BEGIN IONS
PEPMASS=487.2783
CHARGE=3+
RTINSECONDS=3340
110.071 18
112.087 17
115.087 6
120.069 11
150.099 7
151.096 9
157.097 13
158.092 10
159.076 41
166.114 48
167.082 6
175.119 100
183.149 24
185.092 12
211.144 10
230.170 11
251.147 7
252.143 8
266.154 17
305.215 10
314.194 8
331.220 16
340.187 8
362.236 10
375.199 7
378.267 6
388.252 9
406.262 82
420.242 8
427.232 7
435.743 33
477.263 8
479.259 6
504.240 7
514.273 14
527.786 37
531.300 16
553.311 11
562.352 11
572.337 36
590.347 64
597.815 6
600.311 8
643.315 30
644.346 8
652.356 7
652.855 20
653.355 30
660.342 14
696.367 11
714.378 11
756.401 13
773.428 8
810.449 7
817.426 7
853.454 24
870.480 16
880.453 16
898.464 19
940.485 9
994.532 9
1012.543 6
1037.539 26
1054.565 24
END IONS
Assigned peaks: 175.119 (y1); 331.220 (y2); 166.114 (y2^2+); 531.300 (y4); 266.154 (y4^2+); 660.342 (y5); 773.428 (y6); 870.480 (y7); 435.743 (y7^2+); 479.259 (y8^2+); 1054.565 (y9); 527.786 (y9^2+); 406.262 (b1); 590.347 (b3); 158.092 (y1-NH3); 314.194 (y2-NH3); 514.273 (y4-NH3); 643.315 (y5-NH3); 756.401 (y6-NH3); 853.454 (y7-NH3); 427.232 (y7-NH3^2+); 940.485 (y8-NH3); 1037.539 (y9-NH3); 572.337 (b3-H2O); 378.267 (a1); 562.352 (a3); 157.097 (int PS-CO); 167.082 (int PS-H2O); 183.149 (int PI-CO); 185.092 (int PS); 211.144 (int PI); 340.187 (int PIE); 696.367 (int PIEAER); 112.087 (immonium R-NH3); 305.215 (cleaved tag)
Hits: {"[+304.2071]-TPSPIEAERR": "99%"}
PTMs: a TMTpro tag on the N-terminus
Intensity explained: 70%
Cleavages seen: 8 of 9
Protein match: Titin (TTN, Q8WZ42)
Observed mass: 1458.813 Da

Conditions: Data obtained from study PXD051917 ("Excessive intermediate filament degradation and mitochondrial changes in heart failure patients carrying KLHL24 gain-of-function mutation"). The analysed material came from Homo sapiens. Protease used: trypsin. Note that the data were acquired on Orbitrap Exploris 480 with HCD fragmentation.